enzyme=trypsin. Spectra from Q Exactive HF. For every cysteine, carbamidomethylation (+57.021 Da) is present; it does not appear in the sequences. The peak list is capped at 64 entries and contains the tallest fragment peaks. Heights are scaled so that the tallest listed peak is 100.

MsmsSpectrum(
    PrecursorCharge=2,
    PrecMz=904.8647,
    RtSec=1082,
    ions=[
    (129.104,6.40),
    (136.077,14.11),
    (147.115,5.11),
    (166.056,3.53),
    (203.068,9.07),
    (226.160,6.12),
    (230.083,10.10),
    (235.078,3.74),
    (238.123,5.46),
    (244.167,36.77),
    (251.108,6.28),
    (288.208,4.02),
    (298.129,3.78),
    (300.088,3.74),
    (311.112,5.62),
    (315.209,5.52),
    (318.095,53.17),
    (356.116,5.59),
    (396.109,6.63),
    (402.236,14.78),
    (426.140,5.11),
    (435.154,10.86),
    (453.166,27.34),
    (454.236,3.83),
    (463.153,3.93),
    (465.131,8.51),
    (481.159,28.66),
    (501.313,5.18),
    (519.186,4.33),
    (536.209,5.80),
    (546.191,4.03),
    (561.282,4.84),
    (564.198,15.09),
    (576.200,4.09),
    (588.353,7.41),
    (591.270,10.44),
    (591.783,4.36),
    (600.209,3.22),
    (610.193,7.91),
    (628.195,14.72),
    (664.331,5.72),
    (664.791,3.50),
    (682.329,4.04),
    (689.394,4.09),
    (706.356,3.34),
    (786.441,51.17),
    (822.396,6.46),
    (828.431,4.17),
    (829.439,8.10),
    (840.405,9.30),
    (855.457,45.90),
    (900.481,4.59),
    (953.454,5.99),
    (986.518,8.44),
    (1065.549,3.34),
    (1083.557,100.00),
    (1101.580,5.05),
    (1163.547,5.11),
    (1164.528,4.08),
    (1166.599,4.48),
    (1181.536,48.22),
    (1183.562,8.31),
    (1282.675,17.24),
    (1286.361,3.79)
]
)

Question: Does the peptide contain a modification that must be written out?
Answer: Yes, as follows: oxidation on M5 and phosphorylation on S8.

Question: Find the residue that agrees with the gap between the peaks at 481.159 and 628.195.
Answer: With a residue mass of 147.035, methionine (M) with oxidation matches the gap of 147.036.

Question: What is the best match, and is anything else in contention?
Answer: SDDYM(ox)PMS(ph)PTSVSAPK
Confidence: 0.99
Alternative assignments: none

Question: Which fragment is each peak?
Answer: [(147.12, "y1"), (244.17, "y2"), (315.21, "y3"), (402.24, "y4"), (501.31, "y5"), (689.39, "y7"), (786.44, "y8"), (953.45, "y9"), (1181.54, "y11"), (591.27, "y11(2+)"), (664.79, "y12(2+)"), (203.07, "b2"), (318.10, "b3"), (481.16, "b4"), (628.20, "b5"), (129.10, "y1-18"), (855.46, "y9-98"), (986.52, "y10-98"), (1083.56, "y11-98"), (300.09, "b3-18"), (463.15, "b4-18"), (564.20, "b5-64"), (610.19, "b5-18"), (453.17, "a4"), (136.08, "imm(Y)")]

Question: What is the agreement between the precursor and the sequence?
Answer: Error +5.7 ppm vs. calculated m/z 904.8596.

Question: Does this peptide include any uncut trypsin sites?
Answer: No site was missed.